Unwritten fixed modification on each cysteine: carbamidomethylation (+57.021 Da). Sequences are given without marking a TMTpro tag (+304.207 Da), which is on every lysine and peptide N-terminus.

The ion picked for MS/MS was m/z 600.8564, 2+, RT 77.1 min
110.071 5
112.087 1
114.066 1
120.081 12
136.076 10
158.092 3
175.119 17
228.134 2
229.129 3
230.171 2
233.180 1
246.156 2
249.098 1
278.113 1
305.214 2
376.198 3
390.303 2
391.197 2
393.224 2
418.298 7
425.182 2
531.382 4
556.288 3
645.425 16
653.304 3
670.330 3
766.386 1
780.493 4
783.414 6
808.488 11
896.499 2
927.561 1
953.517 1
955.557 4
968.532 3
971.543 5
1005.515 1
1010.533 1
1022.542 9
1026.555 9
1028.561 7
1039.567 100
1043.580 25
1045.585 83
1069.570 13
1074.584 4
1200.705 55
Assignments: 175.119 is y1+; 246.156 is y2+; 393.224 is y3+; 556.288 is y4+; 670.330 is y5+; 783.414 is y6+; 418.298 is b1+; 531.382 is b2+; 645.425 is b3+; 808.488 is b4+; 955.557 is b5+; 158.092 is y1-NH3+; 229.129 is y2-NH3+; 376.198 is y3-NH3+; 653.304 is y5-NH3+; 766.386 is y6-NH3+; 390.303 is a1+; 780.493 is a4+; 927.561 is a5+; 1200.705 is p+; 391.197 is int(LNY); 425.182 is int(NYF); 112.087 is imm. R-NH3; 120.081 is imm. F; 136.076 is imm. Y; 305.214 is tag ion
Assignment: LLNYFAR (confident)
Modifications: only the fixed ones
Theoretical neutral mass: 1199.6987 Da
Share of listed intensity explained: 39%
Cleavages seen: 6 of 6
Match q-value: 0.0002
Measured neutral mass: 1199.698 Da

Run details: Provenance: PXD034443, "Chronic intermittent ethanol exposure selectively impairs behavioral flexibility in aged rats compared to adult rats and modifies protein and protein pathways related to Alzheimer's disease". Sample organism: Rattus norvegicus. Recorded for this sample: material: hippocampus; time: young adult (8 weeks old at start); tmt mix: ethanol gavage and water gavage rats; fraction: 24. The enzyme used for digestion was trypsin. The mass spectrometer used for acquisition was Q Exactive HF.